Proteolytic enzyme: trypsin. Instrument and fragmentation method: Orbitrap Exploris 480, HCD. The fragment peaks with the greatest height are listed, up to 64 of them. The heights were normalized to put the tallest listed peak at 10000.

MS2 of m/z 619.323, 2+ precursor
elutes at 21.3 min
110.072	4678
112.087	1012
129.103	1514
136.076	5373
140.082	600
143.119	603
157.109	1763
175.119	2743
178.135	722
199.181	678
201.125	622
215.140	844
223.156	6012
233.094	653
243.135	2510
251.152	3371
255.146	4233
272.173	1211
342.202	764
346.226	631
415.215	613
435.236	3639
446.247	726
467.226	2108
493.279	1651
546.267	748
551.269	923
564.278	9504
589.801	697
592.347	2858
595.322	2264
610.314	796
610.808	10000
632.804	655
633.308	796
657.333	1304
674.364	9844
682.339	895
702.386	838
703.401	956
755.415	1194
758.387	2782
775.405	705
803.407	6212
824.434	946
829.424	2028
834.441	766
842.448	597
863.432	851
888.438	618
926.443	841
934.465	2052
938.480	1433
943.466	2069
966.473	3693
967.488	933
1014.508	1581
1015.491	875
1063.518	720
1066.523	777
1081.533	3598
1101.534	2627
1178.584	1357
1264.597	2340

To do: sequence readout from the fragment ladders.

Precursor at m/z 619.323 and 2+, hence neutral mass 1236.631 Da.

y ions read from the C-terminal end; the starting point is water plus a proton (19.018):
y1 175.119: +156.101 = R
y2 272.173: +97.054 = P
y3 435.236: +163.063 = Y
y4 564.278: +129.042 = E
y(n) 863.432: +299.154 = a mass that would fit L/I + W
y(n) 934.465: +71.033 = A
y(n) 1081.533: +147.068 = F
Taking the last y ion from MH+ leaves 156.11 = R

b ladder as read from the N-terminus, with a proton (1.007) as the base:
b(n) 446.247: +445.240 = a gap of unknown composition
b(n) 674.364: +228.117 = a mass that would fit D + L/I, or E + V
b(n) 803.407: +129.043 = E
b(n) 966.473: +163.066 = Y
b(n) 1063.518: +97.045 = P
Subtracting water and the last b ion from MH+: 156.11 = R

Given the precursor mass, the b ion at 446.247 and the y ion at 863.432 break bonds that are 71.03 apart: A

So far the sequence reads RFAA[228.117]EYPR, with masses in place of the unread parts.

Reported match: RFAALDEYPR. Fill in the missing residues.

228.117 Da is LD, whose residues add up to 228.111.
The peptide's calculated mass is 1236.625 Da.

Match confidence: 99%
Assignments: y1 at 175.119, y2 at 272.173, y3 at 435.236, y4 at 564.278, y7 at 863.432, y8 at 934.465, y9 at 1081.533, b4 at 446.247, b6 at 674.364, b7 at 803.407, b8 at 966.473, b9 at 1063.518, y1-H2O at 157.109, y2-NH3 at 255.146, y4-H2O at 546.267, b6-NH3 at 657.333, a8 at 938.480, parent-H2O^2 at 610.314, parent-NH3^2 at 610.808, immonium R-NH3 at 112.087, immonium Y at 136.076
Probably mixed in: HIIEVYSANAYKYER, charge 3, m/z 619.32; its peaks: b2 at 251.152, y3 at 467.226, b4 at 493.279, b5 at 592.347, y4 at 595.322, b6 at 755.415, y5 at 758.387, y6 at 829.424, b7 at 842.448, y7 at 943.466, y8 at 1014.508, y9 at 1101.534, y10 at 1264.597